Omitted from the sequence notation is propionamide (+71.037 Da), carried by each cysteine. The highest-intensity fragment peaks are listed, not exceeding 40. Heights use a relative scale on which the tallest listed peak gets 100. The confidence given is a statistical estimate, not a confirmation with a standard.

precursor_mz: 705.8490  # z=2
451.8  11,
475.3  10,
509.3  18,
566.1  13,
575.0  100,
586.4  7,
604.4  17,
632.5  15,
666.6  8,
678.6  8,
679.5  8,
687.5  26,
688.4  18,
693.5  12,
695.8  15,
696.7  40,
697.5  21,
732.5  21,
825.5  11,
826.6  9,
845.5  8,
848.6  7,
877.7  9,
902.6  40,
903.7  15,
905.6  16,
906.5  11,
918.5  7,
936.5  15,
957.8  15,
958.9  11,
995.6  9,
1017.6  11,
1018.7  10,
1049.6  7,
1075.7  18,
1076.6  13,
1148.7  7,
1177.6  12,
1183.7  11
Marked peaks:
575.0: y10²⁺
902.6: y8
696.7: p-H2O²⁺
732.5: y6
509.3: b4 or y9²⁺
604.4: y5
632.5: y11²⁺
936.5: b8
903.7: y8 iso1
1177.6: b10
1017.6: y9
451.8: y8²⁺
475.3: y4
845.5: y7
1148.7: y10
586.4: y5-H2O
1049.6: b9
918.5: b8-H2O
Rank 1: FDMDGLKEIQSK
Assignment confidence: confident
Mods: none
Calculated mass: 1409.6861 Da
Precursor mass error: -1.9 ppm
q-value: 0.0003
Neutral mass: 1409.683 Da

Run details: Sample from Clostridioides difficile 630. The study establishes 15N metabolic labeling for relative protein quantification in Clostridioides difficile 630Δerm. Cytosolic proteomes of cells grown in complex medium (BHI) and two minimal media (CDMM, CDCM), harvested in late exponential and early stationary phase in biological triplicates, were spiked with a 15N-labelled heavy standard and compared with label-free quantification (NSAF, LFQ). Digestion of the proteins employed trypsin. How were the spectra acquired? On LTQ Orbitrap Velos, using CID. Fragment m/z values are accurate only to about 0.5.